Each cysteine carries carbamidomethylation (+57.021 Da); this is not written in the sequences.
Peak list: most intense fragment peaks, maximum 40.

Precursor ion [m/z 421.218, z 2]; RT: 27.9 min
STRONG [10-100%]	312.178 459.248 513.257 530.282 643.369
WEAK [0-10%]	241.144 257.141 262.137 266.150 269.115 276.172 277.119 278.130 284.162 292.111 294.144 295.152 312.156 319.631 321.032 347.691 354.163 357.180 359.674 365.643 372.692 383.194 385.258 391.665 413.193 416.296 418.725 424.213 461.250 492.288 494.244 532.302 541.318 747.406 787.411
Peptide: (pyro)-QSLAFHR
ID confidence: highly likely, 95%
Chemical formula: C38H56N12O10
Calculated mass: 840.4242 Da
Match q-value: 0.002
Neutral mass: 840.421 Da
Order not shown by the fragments: Q1-S2, H6-R7
Fragment annotation: {"530.282": "y4", "459.248": "y3", "643.369": "y5", "312.178": "y2", "513.257": "y4-NH3", "294.144": "b3-H2O", "295.152": "y2-NH3", "284.162": "a3", "312.156": "b3", "383.194": "b4"}

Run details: Origin (species): Adineta vaga. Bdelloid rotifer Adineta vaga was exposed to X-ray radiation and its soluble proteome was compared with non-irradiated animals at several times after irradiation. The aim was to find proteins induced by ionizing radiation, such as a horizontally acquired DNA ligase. Conditions of this sample: material: whole animal soluble protein extract. The digest was prepared with trypsin. MS/MS acquired on timsTOF Pro.